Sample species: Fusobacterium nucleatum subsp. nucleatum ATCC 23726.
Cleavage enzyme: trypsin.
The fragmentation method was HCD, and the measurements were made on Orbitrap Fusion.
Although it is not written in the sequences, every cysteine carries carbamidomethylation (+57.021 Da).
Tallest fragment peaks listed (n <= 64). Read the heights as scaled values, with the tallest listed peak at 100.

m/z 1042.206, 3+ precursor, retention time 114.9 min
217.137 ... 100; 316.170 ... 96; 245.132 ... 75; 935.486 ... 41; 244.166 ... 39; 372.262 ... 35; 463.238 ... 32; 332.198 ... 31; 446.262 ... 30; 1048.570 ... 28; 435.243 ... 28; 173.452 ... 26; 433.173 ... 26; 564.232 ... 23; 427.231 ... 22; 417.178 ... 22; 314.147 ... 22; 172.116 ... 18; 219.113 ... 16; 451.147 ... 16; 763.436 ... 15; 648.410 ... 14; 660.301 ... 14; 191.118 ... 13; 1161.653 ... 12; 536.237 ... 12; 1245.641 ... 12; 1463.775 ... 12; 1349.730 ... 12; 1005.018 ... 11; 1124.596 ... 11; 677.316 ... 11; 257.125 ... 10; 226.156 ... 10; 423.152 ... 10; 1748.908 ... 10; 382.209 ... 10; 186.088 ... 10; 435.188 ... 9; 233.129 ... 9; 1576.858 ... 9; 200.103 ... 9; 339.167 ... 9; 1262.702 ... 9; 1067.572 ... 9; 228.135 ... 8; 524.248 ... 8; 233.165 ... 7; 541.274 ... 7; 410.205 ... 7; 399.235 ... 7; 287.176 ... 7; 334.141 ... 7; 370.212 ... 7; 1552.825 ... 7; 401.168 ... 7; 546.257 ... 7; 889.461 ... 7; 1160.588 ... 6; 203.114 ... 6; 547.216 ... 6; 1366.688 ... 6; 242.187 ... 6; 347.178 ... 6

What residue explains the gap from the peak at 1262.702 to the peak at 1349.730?
gap=87.028; residue=serine (S); residue mass=87.032

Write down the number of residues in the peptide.
It contains 29 residues.

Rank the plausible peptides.
MIAFIGGAQINPYGDLNSTIIGDDYIKPK
Conf.: 99%
Next best: none close

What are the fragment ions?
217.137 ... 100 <a2>; 316.170 ... 96 <b3>; 245.132 ... 75 <b2>; 935.486 ... 41 <y8>; 244.166 ... 39 <y2>; 372.262 ... 35 <y3>; 463.238 ... 32 <b4>; 332.198 ... 31 <int. IAF>; 446.262 ... 30 <none>; 1048.570 ... 28 <y9>; 435.243 ... 28 <a4>; 173.452 ... 26 <none>; 433.173 ... 26 <int. PYGD>; 564.232 ... 23 <none>; 427.231 ... 22 <int. AQIN>; 417.178 ... 22 <none>; 314.147 ... 22 <int. GGAQ>; 172.116 ... 18 <none>; 219.113 ... 16 <int. AF>; 451.147 ... 16 <int. GDDY>; 763.436 ... 15 <y6>; 648.410 ... 14 <y5>; 660.301 ... 14 <int. PYGDLN>; 191.118 ... 13 <int. AF-CO>; 1161.653 ... 12 <y10>; 536.237 ... 12 <none>; 1245.641 ... 12 <none>; 1463.775 ... 12 <y13>; 1349.730 ... 12 <y12>; 1005.018 ... 11 <y18++>; 1124.596 ... 11 <none>; 677.316 ... 11 <none>; 257.125 ... 10 <int. GAQ>; 226.156 ... 10 <y2-H2O>; 423.152 ... 10 <none>; 1748.908 ... 10 <y16>; 382.209 ... 10 <none>; 186.088 ... 10 <int. GGA>; 435.188 ... 9 <none>; 233.129 ... 9 <none>; 1576.858 ... 9 <y14>; 200.103 ... 9 <int. AQ>; 339.167 ... 9 <none>; 1262.702 ... 9 <y11>; 1067.572 ... 9 <none>; 228.135 ... 8 <int. IN>; 524.248 ... 8 <none>; 233.165 ... 7 <none>; 541.274 ... 7 <none>; 410.205 ... 7 <none>; 399.235 ... 7 <none>; 287.176 ... 7 <none>; 334.141 ... 7 <none>; 370.212 ... 7 <int. GAQI>; 1552.825 ... 7 <none>; 401.168 ... 7 <int. IGDD>; 546.257 ... 7 <int. PYGDL>; 889.461 ... 7 <b9>; 1160.588 ... 6 <none>; 203.114 ... 6 <none>; 547.216 ... 6 <none>; 1366.688 ... 6 <none>; 242.187 ... 6 <int. IK>; 347.178 ... 6 <none>

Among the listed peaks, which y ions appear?
y2, y3, y5, y6, y8, y9, y10, y11, y12, y13, y14, y16 and y18.

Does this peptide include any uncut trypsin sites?
None were missed.

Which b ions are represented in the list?
b2, b3, b4 and b9.